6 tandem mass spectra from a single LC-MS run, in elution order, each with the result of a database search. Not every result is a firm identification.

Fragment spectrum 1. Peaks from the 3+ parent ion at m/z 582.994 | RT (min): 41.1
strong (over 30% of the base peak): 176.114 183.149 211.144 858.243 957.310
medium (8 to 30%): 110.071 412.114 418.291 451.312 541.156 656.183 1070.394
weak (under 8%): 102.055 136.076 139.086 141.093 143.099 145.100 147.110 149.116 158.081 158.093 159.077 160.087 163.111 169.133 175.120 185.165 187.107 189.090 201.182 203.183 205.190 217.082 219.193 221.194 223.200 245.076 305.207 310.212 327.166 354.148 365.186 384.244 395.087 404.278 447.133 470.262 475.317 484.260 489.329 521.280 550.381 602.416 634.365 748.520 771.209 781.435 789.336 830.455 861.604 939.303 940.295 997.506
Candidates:
1. (itraq8)-TDLFTDEAVK(itraq8) | medium
Observed mass: 1745.960 Da
Peak labels: y1 451.312, y2 550.381, b2 521.280, b3 634.365, b4 781.435, b6 997.506, imm(E) 102.055, tag ion 305.207

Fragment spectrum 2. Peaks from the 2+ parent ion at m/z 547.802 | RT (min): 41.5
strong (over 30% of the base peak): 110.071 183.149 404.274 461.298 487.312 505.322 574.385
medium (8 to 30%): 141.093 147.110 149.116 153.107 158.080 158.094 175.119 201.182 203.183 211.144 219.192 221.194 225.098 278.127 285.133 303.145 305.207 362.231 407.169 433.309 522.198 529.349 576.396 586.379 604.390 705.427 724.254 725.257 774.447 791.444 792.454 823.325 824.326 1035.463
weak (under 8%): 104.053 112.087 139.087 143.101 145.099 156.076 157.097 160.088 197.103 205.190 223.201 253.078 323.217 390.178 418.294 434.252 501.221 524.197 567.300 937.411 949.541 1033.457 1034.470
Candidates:
1. (itraq8)-GVIMSHF | fairly high
Backbone bonds with an ion: 5 of 6 | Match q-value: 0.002 | Observed mass: 1093.589 Da | Residues whose order the peaks leave open: H6-F7
Peak labels: y2 303.145, y3 390.178, b1 362.231, b2 461.298, b3 574.385, b4 705.427, b5 792.454, y2-H2O 285.133, b5-H2O 774.447, a2 433.309, imm(M) 104.053, imm(H) 110.071

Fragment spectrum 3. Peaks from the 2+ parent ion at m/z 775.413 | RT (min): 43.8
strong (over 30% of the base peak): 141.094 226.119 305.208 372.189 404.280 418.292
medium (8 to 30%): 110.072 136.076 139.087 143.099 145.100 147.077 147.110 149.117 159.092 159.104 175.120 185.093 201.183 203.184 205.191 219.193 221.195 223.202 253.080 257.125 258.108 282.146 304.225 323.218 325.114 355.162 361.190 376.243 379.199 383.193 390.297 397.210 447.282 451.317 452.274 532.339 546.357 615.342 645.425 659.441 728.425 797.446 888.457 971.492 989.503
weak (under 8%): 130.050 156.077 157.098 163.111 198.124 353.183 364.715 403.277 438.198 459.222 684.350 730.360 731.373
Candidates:
1. (itraq8)-LPGLDQYSPQQ | low
Observed mass: 1548.811 Da
Peak labels: y1 147.077, y3 372.189, y4 459.222, b1 418.292, y1-NH3 130.050, y2-H2O 257.125, y2-NH3 258.108, y3-NH3 355.162, a1 390.297, PGLD internal 383.193, imm(Y) 136.076

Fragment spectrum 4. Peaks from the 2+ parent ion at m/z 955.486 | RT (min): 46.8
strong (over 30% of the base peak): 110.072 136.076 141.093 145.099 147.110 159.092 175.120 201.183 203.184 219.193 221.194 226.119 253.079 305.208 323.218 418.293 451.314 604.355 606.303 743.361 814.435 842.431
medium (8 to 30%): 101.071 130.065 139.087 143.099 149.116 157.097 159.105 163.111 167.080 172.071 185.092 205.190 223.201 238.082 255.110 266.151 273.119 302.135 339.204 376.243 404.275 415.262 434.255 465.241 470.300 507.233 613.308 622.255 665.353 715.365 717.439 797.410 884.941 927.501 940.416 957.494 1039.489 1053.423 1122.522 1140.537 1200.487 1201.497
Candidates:
1. (itraq8)-C(cam)TVC(cam)DVTVNSPQLL | medium
Observed mass: 1908.957 Da
Peak labels: y4 470.300, b1 465.241, b3 665.353, b5 940.416, b6 1039.489, b7 1140.537, b7-H2O 1122.522, imm(Q) 101.071

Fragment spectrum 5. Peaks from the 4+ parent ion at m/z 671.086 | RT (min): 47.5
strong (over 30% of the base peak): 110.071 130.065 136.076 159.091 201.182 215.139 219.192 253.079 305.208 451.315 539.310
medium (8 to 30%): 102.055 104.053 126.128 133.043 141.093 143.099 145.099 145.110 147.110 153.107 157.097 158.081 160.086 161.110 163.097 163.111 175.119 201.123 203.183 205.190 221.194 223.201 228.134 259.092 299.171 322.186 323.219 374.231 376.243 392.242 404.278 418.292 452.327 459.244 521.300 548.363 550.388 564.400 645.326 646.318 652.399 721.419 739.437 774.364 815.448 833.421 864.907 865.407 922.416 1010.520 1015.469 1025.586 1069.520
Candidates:
1. (itraq8)-SFLSVDTGRPGEDLEEWHFR | high
Backbone bonds with an ion: 12 of 19 | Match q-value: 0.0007 | Observed mass: 2680.315 Da | Residues whose order the peaks leave open: T7-D13, L14-E15
Peak labels: y1 175.119, y2 322.186, y3 459.244, y4 645.326, y5 774.364, y14++ 864.907, y15++ 922.416, y17++ 1015.469, b1 392.242, b2 539.310, b3 652.399, b4 739.437, b13++ 833.421, b2-H2O 521.300, b4-H2O 721.419, imm(E) 102.055, imm(H) 110.071, imm(W) 159.091, y14++ isotope 865.407

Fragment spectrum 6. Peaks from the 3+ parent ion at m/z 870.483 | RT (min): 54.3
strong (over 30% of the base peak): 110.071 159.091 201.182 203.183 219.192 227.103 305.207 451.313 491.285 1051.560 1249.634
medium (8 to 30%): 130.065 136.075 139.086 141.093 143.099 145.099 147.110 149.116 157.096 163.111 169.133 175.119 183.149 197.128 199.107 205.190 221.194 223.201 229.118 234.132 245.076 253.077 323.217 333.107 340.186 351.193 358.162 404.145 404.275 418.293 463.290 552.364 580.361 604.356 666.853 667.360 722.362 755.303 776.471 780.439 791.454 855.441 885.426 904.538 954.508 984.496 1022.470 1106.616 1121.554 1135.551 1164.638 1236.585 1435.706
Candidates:
1. SDK(itraq8)GVISDPELLPVTSMTFLR | high
Backbone bonds with an ion: 10 of 20 | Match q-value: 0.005 | Observed mass: 2608.427 Da | Residues whose order the peaks leave open: S1-V5, S7-D8, P9-E10, T15-S16, M17-L20
Peak labels: y1 175.119, y5 667.360, y7 855.441, y8 954.508, y9 1051.560, y10 1164.638, b5 791.454, b6 904.538, b8 1106.616, b10++ 666.853

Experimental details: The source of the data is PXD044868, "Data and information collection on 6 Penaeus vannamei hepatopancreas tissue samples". The sample under study is from Penaeus vannamei. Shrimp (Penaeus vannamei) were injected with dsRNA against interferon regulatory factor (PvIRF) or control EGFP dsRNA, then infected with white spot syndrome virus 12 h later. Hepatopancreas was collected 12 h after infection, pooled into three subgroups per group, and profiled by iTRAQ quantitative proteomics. Sample details: material: hepatopancreas; treatment: white spot syndrome virus infection; time: 12 h post infection. Cleaved with trypsin. Instrument: Q Exactive HF.